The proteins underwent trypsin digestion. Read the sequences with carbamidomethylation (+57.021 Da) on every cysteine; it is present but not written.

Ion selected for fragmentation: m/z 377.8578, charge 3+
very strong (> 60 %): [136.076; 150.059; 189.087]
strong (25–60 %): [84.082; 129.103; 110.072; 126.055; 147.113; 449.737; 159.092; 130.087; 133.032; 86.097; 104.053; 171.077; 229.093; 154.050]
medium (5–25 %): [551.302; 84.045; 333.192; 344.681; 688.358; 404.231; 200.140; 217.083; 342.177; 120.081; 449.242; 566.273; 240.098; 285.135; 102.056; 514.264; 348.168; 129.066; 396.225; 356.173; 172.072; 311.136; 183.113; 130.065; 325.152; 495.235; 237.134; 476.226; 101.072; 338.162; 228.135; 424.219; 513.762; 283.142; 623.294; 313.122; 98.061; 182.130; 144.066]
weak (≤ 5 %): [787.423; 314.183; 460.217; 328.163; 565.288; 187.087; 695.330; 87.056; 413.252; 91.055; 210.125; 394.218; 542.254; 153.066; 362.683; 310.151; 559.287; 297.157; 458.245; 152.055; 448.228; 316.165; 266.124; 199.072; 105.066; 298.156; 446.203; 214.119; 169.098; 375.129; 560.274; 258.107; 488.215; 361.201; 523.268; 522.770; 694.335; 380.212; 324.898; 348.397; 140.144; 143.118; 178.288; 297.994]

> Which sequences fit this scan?
SEQVHFAWK [high, 99%]

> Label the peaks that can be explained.
84.05: immonium E-H2O, 84.08: immonium K-NH3, 101.07: immonium Q, 102.06: immonium E, 110.07: immonium H, 120.08: immonium F, 129.10: y1-H2O, 130.09: y1-NH3, 147.11: y1, 159.09: immonium W, 189.09: a2, 199.07: b2-H2O, 217.08: b2, 316.17: y2-NH3, 333.19: y2, 344.68: y5^2, 356.17: internal HFA, 394.22: y6^2, 404.23: y3, 449.74: y7-NH3^2, 458.25: y7^2, 513.76: y8-H2O^2, 522.77: y8^2, 523.27: y8^2 iso1, 542.25: internal HFAW, 551.30: y4, 688.36: y5, 787.42: y6

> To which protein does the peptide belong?
Alkyl hydroperoxide reductase C (ahpC, P21762, Helicobacter pylori), residues 77 to 85.

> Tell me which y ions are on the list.
y1, y2, y3, y4, y5, y6, y7 and y8.

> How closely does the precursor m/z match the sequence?
m/z (calc) = 377.8576; error = +0.6 ppm.